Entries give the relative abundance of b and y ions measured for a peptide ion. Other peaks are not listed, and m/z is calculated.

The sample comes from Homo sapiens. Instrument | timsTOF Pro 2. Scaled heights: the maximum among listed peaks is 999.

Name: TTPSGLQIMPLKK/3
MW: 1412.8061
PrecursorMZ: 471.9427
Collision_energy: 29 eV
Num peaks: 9
275.208 488 y(2)
388.292 999 y(3)
485.345 256 y(4)
606.363 325 y(11)^2+
616.385 720 y(5)
634.358 976 b(12)^2+
729.469 697 y(6)
970.612 232 y(8)
1114.665 534 y(10)

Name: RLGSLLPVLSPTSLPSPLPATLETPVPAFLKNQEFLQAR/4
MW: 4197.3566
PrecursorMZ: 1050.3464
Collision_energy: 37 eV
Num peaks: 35
369.237 466 b(7)^2+
418.771 450 b(8)^2+
475.313 325 b(9)^2+
503.259 92 y(8)^2+
518.829 716 b(10)^2+
567.356 241 b(11)^2+
617.880 599 b(12)^2+
640.414 283 b(6)
661.396 241 b(13)^2+
717.938 92 b(14)^2+
737.467 191 b(7)
766.464 83 b(15)^2+
809.980 108 b(16)^2+
858.506 333 b(17)^2+
879.489 325 y(15)^2+
915.048 291 b(18)^2+
930.012 300 y(16)^2+
949.619 183 b(9)
963.575 366 b(19)^2+
994.534 183 y(17)^2+
999.093 225 b(20)^2+
1036.651 175 b(10)
1051.076 308 y(18)^2+
1106.159 83 b(22)^2+
1185.644 458 y(21)^2+
1234.752 83 b(12)
1290.713 258 y(23)^2+
1321.784 83 b(13)
1334.229 333 y(24)^2+
1382.755 999 y(25)^2+
1434.868 233 b(14)
1439.297 308 y(26)^2+
1581.864 183 y(29)^2+
1618.953 108 b(16)
1625.380 300 y(30)^2+

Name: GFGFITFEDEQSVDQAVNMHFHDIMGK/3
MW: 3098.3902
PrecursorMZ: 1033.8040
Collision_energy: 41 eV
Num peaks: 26
262.119 350 b(3)
409.187 799 b(4)
522.271 250 b(5)
558.260 260 y(9)^2+
615.281 270 y(10)^2+
623.319 100 b(6)
770.387 370 b(7)
847.413 300 y(7)
871.411 220 y(15)^2+
899.430 300 b(8)
978.956 110 y(17)^2+
984.472 509 y(8)
1014.457 270 b(9)
1100.991 539 y(19)^2+
1115.512 250 y(9)
1143.499 100 b(10)
1165.512 789 y(20)^2+
1239.047 300 y(21)^2+
1289.570 999 y(22)^2+
1328.624 290 y(11)
1346.113 539 y(23)^2+
1383.119 549 b(24)^2+
1448.157 100 y(25)^2+
1448.639 100 b(25)^2+
1457.658 240 b(13)
1527.719 100 y(13)

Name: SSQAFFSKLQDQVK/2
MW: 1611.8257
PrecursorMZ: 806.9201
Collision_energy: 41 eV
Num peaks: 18
246.181 557 y(2)
303.130 711 b(3)
374.167 403 b(4)
374.240 192 y(3)
489.267 442 y(4)
521.235 845 b(5)
617.325 557 y(5)
668.304 230 b(6)
730.409 711 y(6)
755.336 864 b(7)
858.504 807 y(7)
945.536 807 y(8)
996.515 211 b(9)
1092.605 999 y(9)
1124.573 230 b(10)
1239.600 577 b(11)
1239.673 653 y(10)
1367.659 211 b(12)

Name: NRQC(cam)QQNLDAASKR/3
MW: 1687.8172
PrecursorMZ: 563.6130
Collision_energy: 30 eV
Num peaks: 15
271.151 330 b(2)
344.153 510 b(5)^2+
399.210 648 b(3)
408.182 383 b(6)^2+
461.283 234 y(4)
465.204 404 b(7)^2+
532.320 999 y(5)
559.241 691 b(4)
579.259 213 b(9)^2+
647.347 542 y(6)
687.299 106 b(5)
760.431 106 y(7)
874.474 287 y(8)
929.401 244 b(7)
1042.485 266 b(8)

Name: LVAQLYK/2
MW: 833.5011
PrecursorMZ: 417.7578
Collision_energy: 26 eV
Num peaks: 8
213.160 183 b(2)
284.197 200 b(3)
310.176 511 y(2)
412.255 124 b(4)
423.260 570 y(3)
551.319 272 y(4)
622.356 999 y(5)
721.424 380 y(6)

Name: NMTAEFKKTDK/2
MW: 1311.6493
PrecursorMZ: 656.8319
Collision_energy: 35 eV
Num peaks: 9
246.091 871 b(2)
363.187 461 y(3)
491.282 999 y(4)
619.377 346 y(5)
766.446 128 y(6)
895.488 615 y(7)
966.525 295 y(8)
1051.524 141 b(9)
1067.573 653 y(9)

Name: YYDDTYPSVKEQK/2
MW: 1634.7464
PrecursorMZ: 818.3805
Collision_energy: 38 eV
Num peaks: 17
327.134 350 b(2)
404.214 841 y(3)
442.161 789 b(3)
532.309 368 y(4)
557.188 666 b(4)
631.377 193 y(5)
658.235 806 b(5)
718.409 473 y(6)
815.462 999 y(7)
821.299 421 b(6)
978.525 368 y(8)
1079.573 543 y(9)
1104.452 666 b(9)
1194.600 193 y(10)
1309.627 841 y(11)
1361.590 666 b(11)
1489.648 473 b(12)

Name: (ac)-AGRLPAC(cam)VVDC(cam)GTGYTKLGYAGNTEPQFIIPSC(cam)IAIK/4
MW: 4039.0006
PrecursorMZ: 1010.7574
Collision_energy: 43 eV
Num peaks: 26
327.178 252 b(3)
394.720 274 y(7)^2+
440.262 461 b(4)
541.277 428 b(10)^2+
604.349 110 y(5)
645.368 340 y(11)^2+
691.381 110 y(6)
693.894 604 y(12)^2+
788.433 955 y(7)
867.451 110 b(8)
901.518 241 y(8)
966.519 582 b(9)
981.482 296 b(18)^2+
1009.993 439 b(19)^2+
1011.522 999 y(18)^2+
1014.602 143 y(9)
1091.525 285 b(20)^2+
1127.043 252 b(21)^2+
1161.670 746 y(10)
1212.575 417 b(23)^2+
1263.099 538 b(24)^2+
1289.729 132 y(11)
1327.620 252 b(25)^2+
1371.712 143 y(25)^2+
1386.781 362 y(12)
1456.667 252 b(14)